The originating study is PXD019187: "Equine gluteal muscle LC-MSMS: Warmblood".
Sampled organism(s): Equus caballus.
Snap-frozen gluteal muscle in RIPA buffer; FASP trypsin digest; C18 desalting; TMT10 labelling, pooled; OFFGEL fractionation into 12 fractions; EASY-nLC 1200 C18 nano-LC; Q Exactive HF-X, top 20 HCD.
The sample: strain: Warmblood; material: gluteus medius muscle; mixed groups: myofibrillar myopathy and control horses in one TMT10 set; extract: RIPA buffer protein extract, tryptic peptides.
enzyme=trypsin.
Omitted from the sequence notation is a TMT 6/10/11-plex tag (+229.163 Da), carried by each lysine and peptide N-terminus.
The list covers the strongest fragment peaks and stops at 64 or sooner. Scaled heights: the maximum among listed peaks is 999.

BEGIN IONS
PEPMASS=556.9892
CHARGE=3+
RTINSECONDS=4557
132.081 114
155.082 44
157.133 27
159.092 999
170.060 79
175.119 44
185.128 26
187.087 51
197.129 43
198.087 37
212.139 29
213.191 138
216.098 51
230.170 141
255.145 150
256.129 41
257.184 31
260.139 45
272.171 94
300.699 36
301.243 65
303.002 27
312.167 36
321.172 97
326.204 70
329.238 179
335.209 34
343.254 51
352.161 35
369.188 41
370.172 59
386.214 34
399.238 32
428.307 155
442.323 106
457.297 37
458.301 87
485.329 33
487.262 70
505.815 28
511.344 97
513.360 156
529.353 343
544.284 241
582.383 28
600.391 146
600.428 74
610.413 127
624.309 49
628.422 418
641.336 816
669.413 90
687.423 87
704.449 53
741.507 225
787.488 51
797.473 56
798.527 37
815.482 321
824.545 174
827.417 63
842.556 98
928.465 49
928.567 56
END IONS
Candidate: VVTVLTWPGTNPR
Estimated probability: 99%
Elemental formula: C74[13C]4H126N19[15N]O20; Monoisotopic mass: 1667.9562 Da; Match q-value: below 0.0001; Protein: N-acyl-aliphatic-L-amino acid amidohydrolase (ACY1, F6R8T8); Residues: 59-71; Taxon: Equus caballus
Fragment assignments: 155.082 (internal-PG) | 159.092 (imm. W) | 175.119 (y1) | 198.087 (internal-TN-H2O) | 216.098 (internal-TN) | 230.170 (whole tag) | 255.145 (y2-NH3) | 256.129 (internal-PGT) | 272.171 (y2) | 301.243 (a1) | 312.167 (y6-H2O++) | 321.172 (y6++) | 329.238 (b1) | 369.188 (y3-NH3) | 370.172 (internal-PGTN) | 386.214 (y3) | 428.307 (b2) | 487.262 (y4) | 511.344 (b3-H2O) | 529.353 (b3) | 544.284 (y5) | 600.428 (a4) | 610.413 (b4-H2O) | 624.309 (y6-NH3) | 628.422 (b4) | 641.336 (y6) | 741.507 (b5) | 824.545 (b6-H2O) | 827.417 (y7) | 842.556 (b6) | 928.465 (y8)